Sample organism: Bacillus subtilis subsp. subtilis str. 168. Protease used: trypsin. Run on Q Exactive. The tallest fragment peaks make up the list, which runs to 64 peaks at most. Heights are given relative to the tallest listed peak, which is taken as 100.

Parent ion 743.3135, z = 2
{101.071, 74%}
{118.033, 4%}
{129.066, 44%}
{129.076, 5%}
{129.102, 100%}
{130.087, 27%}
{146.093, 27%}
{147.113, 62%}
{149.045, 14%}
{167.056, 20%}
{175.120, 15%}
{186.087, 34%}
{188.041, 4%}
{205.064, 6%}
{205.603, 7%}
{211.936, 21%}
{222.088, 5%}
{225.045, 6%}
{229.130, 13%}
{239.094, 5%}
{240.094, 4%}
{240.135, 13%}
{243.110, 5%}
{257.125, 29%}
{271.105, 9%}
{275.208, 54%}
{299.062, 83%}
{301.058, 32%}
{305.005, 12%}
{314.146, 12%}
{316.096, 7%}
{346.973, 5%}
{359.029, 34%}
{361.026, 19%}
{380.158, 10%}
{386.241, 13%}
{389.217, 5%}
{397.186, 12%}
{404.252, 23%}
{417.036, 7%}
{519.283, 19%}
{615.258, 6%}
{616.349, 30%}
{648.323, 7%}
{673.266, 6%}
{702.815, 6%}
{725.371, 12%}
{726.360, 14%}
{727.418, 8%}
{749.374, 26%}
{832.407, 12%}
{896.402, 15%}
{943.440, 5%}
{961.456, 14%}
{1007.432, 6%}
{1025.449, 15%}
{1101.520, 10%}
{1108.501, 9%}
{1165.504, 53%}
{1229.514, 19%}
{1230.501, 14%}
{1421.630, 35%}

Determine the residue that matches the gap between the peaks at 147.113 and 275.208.
Difference 128.095, in line with lysine (K) (residue mass 128.095).

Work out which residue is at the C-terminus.
Lysine, symbol K.

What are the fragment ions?
101.071 a2 | 129.066 b2 | 129.102 y1-H2O | 130.087 y1-NH3 | 147.113 y1 | 229.130 a3 | 243.110 int. GQG | 257.125 b3 | 275.208 y2 | 314.146 b4 | 386.241 y3-H2O | 397.186 b5-CH4SO | 404.252 y3 | 519.283 y4 | 615.258 y10^2 | 648.323 y5 | 673.266 b7-CH4SO | 749.374 y6 | 832.407 y7-CH4SO | 896.402 y7 | 961.456 y8-CH4SO | 1007.432 y8-H2O | 1025.449 y8 | 1165.504 y10-CH4SO | 1229.514 y10

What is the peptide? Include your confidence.
AGQGM[+15.9949]EM[+15.9949]TEDEKK
Estimated probability: 0.99

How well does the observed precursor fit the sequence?
A theoretical m/z of 743.3134 puts the error at +0.1 ppm.

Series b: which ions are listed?
b2, b3 and b4.

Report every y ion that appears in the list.
y1, y2, y3, y4, y5, y6, y7, y8 and y10.

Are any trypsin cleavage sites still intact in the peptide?
1 found, after K12.